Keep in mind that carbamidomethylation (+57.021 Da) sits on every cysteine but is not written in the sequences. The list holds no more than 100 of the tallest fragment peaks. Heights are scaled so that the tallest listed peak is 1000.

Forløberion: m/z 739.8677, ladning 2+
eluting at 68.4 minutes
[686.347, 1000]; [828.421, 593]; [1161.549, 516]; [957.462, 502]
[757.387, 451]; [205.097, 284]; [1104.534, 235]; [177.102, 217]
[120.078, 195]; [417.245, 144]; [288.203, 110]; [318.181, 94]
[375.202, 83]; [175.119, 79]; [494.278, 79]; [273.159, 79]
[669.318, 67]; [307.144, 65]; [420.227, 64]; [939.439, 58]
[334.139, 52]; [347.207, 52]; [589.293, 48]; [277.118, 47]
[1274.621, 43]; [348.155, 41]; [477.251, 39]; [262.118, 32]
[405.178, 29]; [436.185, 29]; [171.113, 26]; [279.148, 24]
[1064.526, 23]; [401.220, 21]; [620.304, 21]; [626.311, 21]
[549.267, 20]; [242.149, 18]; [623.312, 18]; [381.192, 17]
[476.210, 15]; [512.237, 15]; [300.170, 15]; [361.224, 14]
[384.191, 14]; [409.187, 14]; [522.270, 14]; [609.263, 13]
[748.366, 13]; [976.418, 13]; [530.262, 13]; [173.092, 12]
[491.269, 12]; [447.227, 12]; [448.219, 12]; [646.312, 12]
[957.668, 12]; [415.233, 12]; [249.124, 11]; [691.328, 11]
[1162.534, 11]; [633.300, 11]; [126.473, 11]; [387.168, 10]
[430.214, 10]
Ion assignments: 175.119 (y1 +R), 288.203 (y2 +L), 417.245 (y3 +E), 589.293 (y5 +GD), 686.347 (y6 +P), 757.387 (y7 +A), 828.421 (y8 +A), 957.462 (y9 +E), 1104.534 (y10 +F), 1161.549 (y11 +G), 205.097 (b2 +GF), 318.181 (b3 +L), 375.202 (b4 +G), 522.270 (b5 +F), 669.318 (y6-NH3), 300.170 (b3-H2O), 633.300 (b6-H2O), 177.102 (a2), 347.207 (a4), 494.278 (a5), 171.113 (int(LG)), 249.124 (int(FE-CO)), 277.118 (int(FE)), 334.139 (int(GFE)), 348.155 (int(FEA)), 405.178 (int(GFEA)), 447.227 (int(LGFE)), 512.237 (int(PGDEL)), 120.078 (imm F)
Call: GFLGFEAAPGDELR
Reliability: high, 99%
Mods: none | Theoretical neutral mass: 1477.7201 Da | Precursor mass error: +0.5 ppm | Matched intensity: 86% | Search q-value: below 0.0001 | Protein match: Uncharacterized protein (SMACR_04390, A0A8S8ZSW1) | Protein's organism: Sordaria macrospora | Measured neutral mass: 1477.721 Da | Order not shown by the fragments: G1-F2, G10-D11

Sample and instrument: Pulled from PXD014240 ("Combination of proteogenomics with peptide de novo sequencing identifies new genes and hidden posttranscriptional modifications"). Source species: Sordaria macrospora. Sample details: strain: R19027 (wild type); genotype: wild type; genome: PRJNA391581; material: mycelium; time: 7 days; medium: BMM liquid medium; method: trypsin digestion, pH 8. Digestion protease: trypsin.